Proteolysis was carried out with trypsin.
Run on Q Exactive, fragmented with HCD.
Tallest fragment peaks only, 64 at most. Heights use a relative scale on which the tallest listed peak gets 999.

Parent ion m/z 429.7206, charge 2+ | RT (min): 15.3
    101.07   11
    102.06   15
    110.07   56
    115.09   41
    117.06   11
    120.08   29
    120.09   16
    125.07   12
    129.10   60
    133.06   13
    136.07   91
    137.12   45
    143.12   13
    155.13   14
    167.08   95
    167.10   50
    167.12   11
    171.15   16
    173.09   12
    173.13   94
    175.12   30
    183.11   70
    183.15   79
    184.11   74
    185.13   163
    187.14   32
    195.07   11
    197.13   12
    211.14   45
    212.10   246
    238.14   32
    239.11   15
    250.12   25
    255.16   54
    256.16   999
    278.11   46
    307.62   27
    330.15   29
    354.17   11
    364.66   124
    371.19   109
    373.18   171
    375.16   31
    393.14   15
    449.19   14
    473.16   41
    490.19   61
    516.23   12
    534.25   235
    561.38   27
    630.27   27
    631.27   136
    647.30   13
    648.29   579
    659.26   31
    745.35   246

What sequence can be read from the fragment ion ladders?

The precursor is at m/z 429.7206, its charge is 2+, and its neutral mass is 857.427 Da.

Take water plus a proton (19.018) as the start and read the y series from the C-terminus:
y1 185.13: +166.11 = R(+10.01)
y2 256.16: +71.03 = A
y3 371.19: +115.03 = D
y4 534.25: +163.06 = Y
y5 648.29: +114.04 = N
y6 745.35: +97.06 = P
Difference between MH+ and the last y ion: 113.08 = L/I

The peptide LPNYDAR(+10.01) is the match, with a theoretical mass of 857.427 Da. The masses do not tell L from I, so that choice is not read from the ladders.

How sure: very high
What each peak is:
mz,ion
256.16,y2
648.29,y5
745.35,y6
212.10,int(PN)
534.25,y4
373.18,y6^2+
185.13,y1
631.27,y5-NH3
364.66,y6-NH3^2+
371.19,y3
136.07,immonium Y
183.15,a2
184.11,int(PN-CO)
490.19,int(PNYD)
278.11,int(NY)
211.14,b2
375.16,int(PNY)
250.12,int(NY-CO)
393.14,int(NYD)
167.12,y1-H2O
354.17,y3-NH3